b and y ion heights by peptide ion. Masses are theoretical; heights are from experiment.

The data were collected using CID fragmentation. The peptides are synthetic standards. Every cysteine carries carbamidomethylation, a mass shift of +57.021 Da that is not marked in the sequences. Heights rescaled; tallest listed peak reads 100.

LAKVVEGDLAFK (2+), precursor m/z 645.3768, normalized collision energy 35
• 1143.641:5 "b11"
• 1105.625:4 "y10"
• 996.572:6 "b10"
• 977.530:51 "y9"
• 925.535:3 "b9"
• 878.462:100 "y8"
• 812.451:12 "b8"
• 779.393:33 "y7"
• 697.424:1 "b7"
• 650.351:8 "y6"
• 640.403:1 "b6"
• 593.329:2 "y5"
• 588.835:13 "y11²⁺"
• 553.316:72 "y10²⁺"
• 511.360:15 "b5"
• 478.302:18 "y4"
• 412.292:44 "b4"
• 365.218:3 "y3"
• 313.223:8 "b3"
• 294.181:6 "y2"

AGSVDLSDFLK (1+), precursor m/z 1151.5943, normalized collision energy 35
• 1080.557:22 "y10"
• 1023.536:33 "y9"
• 1005.489:31 "b10"
• 936.504:10 "y8"
• 892.405:32 "b9"
• 837.435:40 "y7"
• 745.336:23 "b8"
• 722.408:100 "y6"
• 630.309:4 "b7"
• 609.324:33 "y5"
• 543.277:8 "b6"
• 522.292:21 "y4"
• 430.193:4 "b5"
• 407.265:18 "y3"

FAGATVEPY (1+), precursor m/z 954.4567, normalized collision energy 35
• 807.388:3 "y8"
• 773.383:25 "b8"
• 736.351:5 "y7"
• 676.330:100 "b7"
• 608.293:3 "y5"
• 547.287:16 "b6"
• 448.219:5 "b5"
• 408.177:5 "y3"
• 279.134:3 "y2"

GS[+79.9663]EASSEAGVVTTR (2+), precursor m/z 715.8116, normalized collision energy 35
• 1256.504:3 "b13"
• 1155.457:3 "b12"
• 1077.553:7 "y11"
• 1054.409:8 "b11"
• 1006.516:26 "y10"
• 955.340:11 "b10"
• 919.484:22 "y9"
• 832.452:14 "y8"
• 799.251:2 "b8"
• 703.410:43 "y7"
• 687.301:15 "y13²⁺"
• 632.373:56 "y6"
• 603.802:4 "y12²⁺"
• 599.171:2 "b6"
• 575.351:12 "y5"
• 512.139:2 "b5"
• 503.762:1 "y10²⁺"
• 476.283:100 "y4"
• 460.246:13 "y9²⁺"
• 425.107:3 "b4"
• 416.730:2 "y8²⁺"
• 377.214:51 "y3"
• 354.070:2 "b3"
• 276.167:7 "y2"

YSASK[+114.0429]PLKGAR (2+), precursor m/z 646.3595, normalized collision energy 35
• 1128.648:1 "y10"
• 1117.600:6 "b10"
• 1041.616:6 "y9"
• 989.541:3 "b8"
• 970.579:14 "y8"
• 883.547:20 "y7"
• 861.446:8 "b7"
• 748.362:2 "b6"
• 651.310:5 "b5"
• 641.409:100 "y6"
• 564.828:42 "y10²⁺"
• 559.304:7 "b10²⁺"
• 544.357:4 "y5"
• 521.312:82 "y9²⁺"
• 485.793:37 "y8²⁺"
• 442.277:18 "y7²⁺"
• 431.272:17 "y4"
• 409.172:2 "b4"
• 374.685:1 "b6²⁺"
• 303.178:19 "y3"
• 251.103:6 "b2"
• 246.156:2 "y2"

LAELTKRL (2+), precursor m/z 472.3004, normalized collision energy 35
• 830.509:5 "y7"
• 812.499:2 "b7"
• 759.472:21 "y6"
• 630.430:23 "y5"
• 528.303:2 "b5"
• 517.346:29 "y4"
• 427.255:4 "b4"
• 416.298:100 "y3"
• 406.753:12 "b7²⁺"
• 380.240:33 "y6²⁺"
• 315.719:4 "y5²⁺"
• 314.171:15 "b3"
• 288.203:6 "y2"
• 185.128:14 "b2"

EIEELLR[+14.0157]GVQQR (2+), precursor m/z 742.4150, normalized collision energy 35
• 1309.711:31 "b11"
• 1181.652:22 "b10"
• 1053.594:24 "b9"
• 983.611:1 "y8"
• 954.525:6 "b8"
• 897.504:18 "b7"
• 870.527:1 "y7"
• 727.387:22 "b6"
• 677.894:95 "y11²⁺"
• 655.359:5 "b11²⁺"
• 621.352:7 "y10²⁺"
• 614.303:12 "b5"
• 591.330:4 "b10²⁺"
• 587.326:100 "y5"
• 556.830:86 "y9²⁺"
• 530.305:10 "y4"
• 527.301:2 "b9²⁺"
• 501.219:11 "b4"
• 492.309:59 "y8²⁺"
• 477.766:3 "b8²⁺"
• 449.256:3 "b7²⁺"
• 435.767:2 "y7²⁺"
• 431.236:15 "y3"
• 379.225:2 "y6²⁺"
• 372.177:11 "b3"
• 303.178:4 "y2"
• 243.134:7 "b2"

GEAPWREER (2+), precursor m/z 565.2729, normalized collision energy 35
• 955.427:10 "b8"
• 826.384:30 "b7"
• 697.342:2 "b6"
• 472.241:100 "y7²⁺"
• 436.722:3 "y6²⁺"
• 433.204:2 "y3"
• 304.162:25 "y2"
• 187.071:1 "b2"
• 175.119:4 "y1"

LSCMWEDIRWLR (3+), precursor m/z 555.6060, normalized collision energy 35
• 922.343:5 "b7"
• 776.363:50 "y11²⁺"
• 732.847:100 "y10²⁺"
• 678.274:1 "b5"
• 652.832:36 "y9²⁺"
• 587.312:32 "y8²⁺"
• 494.272:5 "y7²⁺"
• 492.194:1 "b4"
• 474.282:2 "y3"
• 429.751:4 "y6²⁺"
• 372.237:33 "y5²⁺"
• 361.154:3 "b3"
• 201.123:5 "b2"

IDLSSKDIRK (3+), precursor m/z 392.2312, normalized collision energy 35
• 759.388:3 "b7"
• 531.325:100 "y4"
• 514.790:2 "b9²⁺"
• 473.788:59 "y8²⁺"
• 417.246:10 "y7²⁺"
• 416.298:4 "y3"
• 380.198:4 "b7²⁺"
• 373.730:7 "y6²⁺"
• 303.214:1 "y2"
• 266.166:1 "y4²⁺"
• 229.118:13 "b2"
• 208.653:10 "y3²⁺"

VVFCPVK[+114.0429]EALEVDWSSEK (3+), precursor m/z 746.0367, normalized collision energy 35
• 1386.709:3 "b11"
• 1292.600:4 "y11"
• 1257.666:4 "b10"
• 1163.558:5 "y10"
• 1144.582:7 "b9"
• 1092.521:26 "y9"
• 1073.545:4 "b8"
• 1069.017:4 "y17²⁺"
• 1045.499:5 "b17²⁺"
• 1019.483:9 "y16²⁺"
• 980.977:34 "b16²⁺"
• 979.437:66 "y8"
• 945.949:43 "y15²⁺"
• 944.502:14 "b7"
• 937.461:22 "b15²⁺"
• 893.945:16 "b14²⁺"
• 865.933:100 "y14²⁺"
• 850.394:68 "y7"
• 817.407:5 "y13²⁺"
• 800.906:22 "b13²⁺"
• 767.873:11 "y12²⁺"
• 751.326:27 "y6"
• 702.364:39 "b6"
• 693.858:30 "b11²⁺"
• 646.804:4 "y11²⁺"
• 636.299:35 "y5"
• 629.337:18 "b10²⁺"
• 603.296:7 "b5"
• 582.283:3 "y10²⁺"
• 572.795:8 "b9²⁺"
• 546.764:9 "y9²⁺"
• 537.276:3 "b8²⁺"
• 506.243:23 "b4"
• 490.222:4 "y8²⁺"
• 472.755:3 "b7²⁺"
• 450.219:23 "y4"
• 425.701:3 "y7²⁺"
• 363.187:24 "y3"
• 346.213:11 "b3"
• 276.155:3 "y2"

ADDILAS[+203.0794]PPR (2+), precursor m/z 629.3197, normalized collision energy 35
• 956.541:1 "y7"
• 889.415:9 "b7"
• 843.457:17 "y6"
• 730.373:25 "y5"
• 659.336:35 "y4"
• 599.304:44 "b6"
• 593.801:1 "y9²⁺"
• 536.288:2 "y8²⁺"
• 528.266:100 "b5"
• 415.182:16 "b4"
• 369.224:63 "y3"
• 302.098:4 "b3"
• 272.172:2 "y2"
• 187.071:3 "b2"

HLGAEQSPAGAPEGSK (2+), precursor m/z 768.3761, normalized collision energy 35
• 1398.686:8 "y15"
• 1389.639:5 "b15"
• 1302.607:2 "b14"
• 1285.602:100 "y14"
• 1245.586:15 "b13"
• 1228.580:9 "y13"
• 1157.543:19 "y12"
• 1116.543:1 "b12"
• 1028.501:14 "y11"
• 1019.490:75 "b11"
• 948.453:8 "b10"
• 900.442:32 "y10"
• 891.432:12 "b9"
• 820.395:2 "b8"
• 813.410:50 "y9"
• 723.342:26 "b7"
• 716.357:4 "y8"
• 699.847:13 "y15²⁺"
• 695.323:4 "b15²⁺"
• 645.320:16 "y7"
• 636.310:18 "b6"
• 623.297:2 "b13²⁺"
• 588.299:6 "y6"
• 517.262:61 "y5"
• 508.251:12 "b5"
• 420.209:2 "y4"
• 379.209:6 "b4"
• 308.172:2 "b3"
• 291.166:9 "y3"
• 251.150:20 "b2"
• 234.145:1 "y2"

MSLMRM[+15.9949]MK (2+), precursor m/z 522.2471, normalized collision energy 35
• 912.446:29 "y7"
• 897.381:100 "b7"
• 825.414:43 "y6"
• 766.341:29 "b6"
• 712.330:57 "y5"
• 619.305:14 "b5"
• 581.290:29 "y4"
• 456.727:57 "y7²⁺"
• 449.194:14 "b7²⁺"
• 425.189:43 "y3"
• 413.211:71 "y6²⁺"
• 383.674:14 "b6²⁺"
• 219.080:14 "b2"